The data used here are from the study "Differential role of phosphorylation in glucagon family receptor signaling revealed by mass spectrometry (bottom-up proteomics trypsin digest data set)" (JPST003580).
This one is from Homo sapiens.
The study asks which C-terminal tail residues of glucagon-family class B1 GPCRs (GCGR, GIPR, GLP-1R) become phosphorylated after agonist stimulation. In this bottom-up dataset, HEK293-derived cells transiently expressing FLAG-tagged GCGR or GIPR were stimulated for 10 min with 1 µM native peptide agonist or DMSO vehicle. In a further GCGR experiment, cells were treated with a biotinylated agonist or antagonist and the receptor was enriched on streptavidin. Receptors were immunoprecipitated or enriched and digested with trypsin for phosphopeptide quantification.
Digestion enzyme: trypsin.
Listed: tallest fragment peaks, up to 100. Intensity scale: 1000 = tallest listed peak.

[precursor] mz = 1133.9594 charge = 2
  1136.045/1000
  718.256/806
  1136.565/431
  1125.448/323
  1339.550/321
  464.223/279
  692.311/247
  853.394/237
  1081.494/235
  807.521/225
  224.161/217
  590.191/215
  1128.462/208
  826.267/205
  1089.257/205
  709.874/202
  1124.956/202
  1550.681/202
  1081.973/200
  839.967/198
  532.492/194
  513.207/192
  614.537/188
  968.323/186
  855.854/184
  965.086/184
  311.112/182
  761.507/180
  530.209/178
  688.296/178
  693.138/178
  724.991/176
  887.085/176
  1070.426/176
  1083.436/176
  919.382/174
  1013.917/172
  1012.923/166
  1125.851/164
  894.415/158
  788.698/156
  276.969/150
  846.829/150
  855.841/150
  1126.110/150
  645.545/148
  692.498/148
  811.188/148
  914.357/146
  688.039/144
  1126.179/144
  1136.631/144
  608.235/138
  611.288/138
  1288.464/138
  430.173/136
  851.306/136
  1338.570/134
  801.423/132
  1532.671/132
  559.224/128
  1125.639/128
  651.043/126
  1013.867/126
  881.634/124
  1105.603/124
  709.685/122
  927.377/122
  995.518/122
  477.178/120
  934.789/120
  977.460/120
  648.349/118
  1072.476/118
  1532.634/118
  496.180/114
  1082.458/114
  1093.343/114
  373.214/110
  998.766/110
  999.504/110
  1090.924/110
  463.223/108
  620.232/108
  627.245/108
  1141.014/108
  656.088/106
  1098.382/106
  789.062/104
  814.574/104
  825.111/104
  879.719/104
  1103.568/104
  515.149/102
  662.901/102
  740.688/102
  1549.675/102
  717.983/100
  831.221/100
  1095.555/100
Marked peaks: y3 at 464.22 | y4 at 611.29 | y6 at 853.39 | y11 at 1338.57 | y13 at 1549.68 | y15 2+ at 919.38 | b4 at 430.17 | b6 at 718.26 | b10 at 1083.44 | y13-NH3 at 1532.63 | y14-NH3 2+ at 846.83 | p-H2O 2+ at 1124.96 | p-NH3 2+ at 1125.45
Proposed peptides:
1) AGDWQC[+57.0215]PNPGC[+57.0215]GNQNFAW[+31.9898]R, probability 40%
Observed mass: 2265.904 Da